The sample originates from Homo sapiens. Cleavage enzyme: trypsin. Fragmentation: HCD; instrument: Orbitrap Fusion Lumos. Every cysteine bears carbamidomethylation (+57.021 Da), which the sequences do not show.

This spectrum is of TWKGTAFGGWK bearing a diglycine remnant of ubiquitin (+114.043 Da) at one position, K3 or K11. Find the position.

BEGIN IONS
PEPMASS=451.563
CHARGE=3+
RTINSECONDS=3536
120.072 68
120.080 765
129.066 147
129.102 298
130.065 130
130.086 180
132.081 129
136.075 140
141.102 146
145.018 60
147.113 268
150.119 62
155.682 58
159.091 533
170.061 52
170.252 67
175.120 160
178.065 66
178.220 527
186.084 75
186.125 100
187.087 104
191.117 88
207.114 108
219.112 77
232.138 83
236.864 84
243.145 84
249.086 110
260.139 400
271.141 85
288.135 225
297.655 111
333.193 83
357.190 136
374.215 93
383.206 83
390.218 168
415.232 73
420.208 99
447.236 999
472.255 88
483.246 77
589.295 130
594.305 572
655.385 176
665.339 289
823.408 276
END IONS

K3 fits y5 at 594.305, y6 at 665.339 and y8 at 823.408; the alternative, K11, fails to. The modification sits at K3, so the peptide is TWK[+114.0429]GTAFGGWK.

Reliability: confident, 99%
Annotation:
120.08 → Imm-F
129.10 → y1-H2O
130.09 → y1-NH3
147.11 → y1
159.09 → Imm-W
191.12 → int(AF-CO)
219.11 → int(AF)
260.14 → a2
288.14 → b2
297.66 → y5++
333.19 → y2
390.22 → y3
447.24 → y4
472.26 → int(K[+114.0429]GTA)
594.31 → y5
665.34 → y6
823.41 → y8